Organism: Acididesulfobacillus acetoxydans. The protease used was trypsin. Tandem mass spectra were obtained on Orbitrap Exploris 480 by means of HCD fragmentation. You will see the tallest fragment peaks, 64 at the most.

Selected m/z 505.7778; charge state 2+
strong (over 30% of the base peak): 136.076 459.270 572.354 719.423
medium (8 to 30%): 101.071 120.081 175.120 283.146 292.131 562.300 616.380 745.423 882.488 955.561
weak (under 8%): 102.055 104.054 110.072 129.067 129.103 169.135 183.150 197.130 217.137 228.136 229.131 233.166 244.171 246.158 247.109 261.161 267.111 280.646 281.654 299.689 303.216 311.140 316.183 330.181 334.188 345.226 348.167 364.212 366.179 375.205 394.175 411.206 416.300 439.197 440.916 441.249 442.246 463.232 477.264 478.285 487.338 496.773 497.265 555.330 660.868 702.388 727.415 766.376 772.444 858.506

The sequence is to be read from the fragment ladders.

The neutral mass of the precursor (m/z 505.7778, 2+) is 1009.541 Da.

y series, read from the C-terminus, beginning at water plus a proton (19.018):
y1 175.120: +156.102 = R
y2 246.158: +71.038 = A
y3 345.226: +99.068 = V
y4 459.270: +114.044 = N
y5 572.354: +113.084 = L/I
y6 719.423: +147.069 = F
y7 882.488: +163.065 = Y
Last y ion to MH+: 128.06 = maybe Q, or A + G; order not shown

The b ladder begins at 1.007 (a proton) and is read from the N-terminus:
b 129.067: +128.060 = maybe Q, or A + G; order not shown
b 292.131: +163.064 = Y
b 439.197: +147.066 = F

Sequence with mass gaps: [128.060 Da]YFLNVAR. Read L as L or I.

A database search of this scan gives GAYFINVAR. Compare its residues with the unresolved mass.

- GA: calculated 128.059, observed 128.060
The peptide's calculated mass is 1009.535 Da.

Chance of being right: 0.99
Annotated peaks: 175.120 y1 | 246.158 y2 | 345.226 y3 | 459.270 y4 | 572.354 y5 | 719.423 y6 | 882.488 y7 | 477.264 y8²⁺ | 129.067 b2 | 292.131 b3 | 439.197 b4 | 229.131 y2-NH3 | 442.246 y4-NH3 | 555.330 y5-NH3 | 101.071 a2 | 411.206 a4 | 496.773 parent-H2O²⁺ | 497.265 parent-NH3²⁺ | 228.136 internal IN | 233.166 internal FI-CO | 261.161 internal FI | 283.146 internal YF-CO | 311.140 internal YF | 375.205 internal FIN | 120.081 imm. F | 136.076 imm. Y